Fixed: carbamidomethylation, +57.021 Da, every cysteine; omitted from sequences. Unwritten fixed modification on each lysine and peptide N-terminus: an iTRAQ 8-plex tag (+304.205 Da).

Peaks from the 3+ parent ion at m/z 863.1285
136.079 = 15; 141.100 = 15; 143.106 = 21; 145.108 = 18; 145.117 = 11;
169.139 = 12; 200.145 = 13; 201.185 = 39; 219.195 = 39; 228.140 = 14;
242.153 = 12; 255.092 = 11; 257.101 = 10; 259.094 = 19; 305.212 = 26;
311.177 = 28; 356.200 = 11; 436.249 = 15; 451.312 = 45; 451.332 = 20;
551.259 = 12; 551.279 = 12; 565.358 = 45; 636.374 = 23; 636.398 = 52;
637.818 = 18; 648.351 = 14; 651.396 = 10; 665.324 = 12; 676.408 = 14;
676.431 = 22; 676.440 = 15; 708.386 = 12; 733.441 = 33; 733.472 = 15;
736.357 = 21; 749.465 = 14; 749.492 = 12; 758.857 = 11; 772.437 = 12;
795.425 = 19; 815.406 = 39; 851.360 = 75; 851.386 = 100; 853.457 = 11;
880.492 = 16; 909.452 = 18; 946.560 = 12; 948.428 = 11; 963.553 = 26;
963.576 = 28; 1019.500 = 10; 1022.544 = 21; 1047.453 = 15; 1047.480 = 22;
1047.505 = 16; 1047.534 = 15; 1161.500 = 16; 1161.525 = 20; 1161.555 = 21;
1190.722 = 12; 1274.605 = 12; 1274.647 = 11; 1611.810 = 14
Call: TQNFGGLGDGIDDIFGPGAK, 90%
Modifications: only the fixed ones; Formula: C101[13C]14H179N29[15N]2O36; Monoisotopic mass: 2586.3539 Da; Explained intensity: 11%; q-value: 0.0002; Stretches of unproven order: T1-N3, G8-F15, G16-A19
Peak identities:
| m/z | ion |
|---|---|
| 451.31 | y1 |
| 733.44 | y5 |
| 1022.54 | b7 |
| 795.43 | b4 |
| 909.45 | b6 |
| 648.35 | b3 |

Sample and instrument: Sample from Arachis hypogaea. Experimental condition: run type: fraction series; material: shell; extract: high-pH reversed-phase peptide fraction; itraq channels: mixed treatment conditions. Digestion: trypsin. Instrument for these spectra: TripleTOF 5600.